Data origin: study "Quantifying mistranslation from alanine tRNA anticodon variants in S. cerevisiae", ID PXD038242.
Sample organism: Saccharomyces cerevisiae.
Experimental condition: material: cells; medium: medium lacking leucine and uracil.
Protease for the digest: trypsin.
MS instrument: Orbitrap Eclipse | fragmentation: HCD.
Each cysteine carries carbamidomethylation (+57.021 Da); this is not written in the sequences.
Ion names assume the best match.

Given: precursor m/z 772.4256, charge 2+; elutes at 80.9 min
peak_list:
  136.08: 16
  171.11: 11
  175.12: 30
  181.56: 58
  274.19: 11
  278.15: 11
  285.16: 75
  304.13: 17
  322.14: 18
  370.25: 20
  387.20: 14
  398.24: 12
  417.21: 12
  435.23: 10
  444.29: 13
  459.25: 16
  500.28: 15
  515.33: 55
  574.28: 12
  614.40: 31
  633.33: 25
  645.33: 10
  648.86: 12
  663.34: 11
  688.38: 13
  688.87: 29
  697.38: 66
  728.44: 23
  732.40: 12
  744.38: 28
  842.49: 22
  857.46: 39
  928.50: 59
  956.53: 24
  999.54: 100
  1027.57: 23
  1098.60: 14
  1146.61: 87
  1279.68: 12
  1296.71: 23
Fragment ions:
175.12	y1
459.25	y3
574.28	y4
744.38	y5
857.46	y6
928.50	y7
999.54	y8
1146.61	y9
171.11	b2
285.16	b3
398.24	b4
370.25	a4
Rank 1: LGNLFAALK(ac)DFHR
How sure: firm
Formula: C72H110N20O18 | Calculated mass: 1542.8307 Da | Explained intensity: 45% | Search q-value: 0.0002 | From protein: Clustered mitochondria protein 1 (CLU1, Q03690) | Position in protein: 1154-1166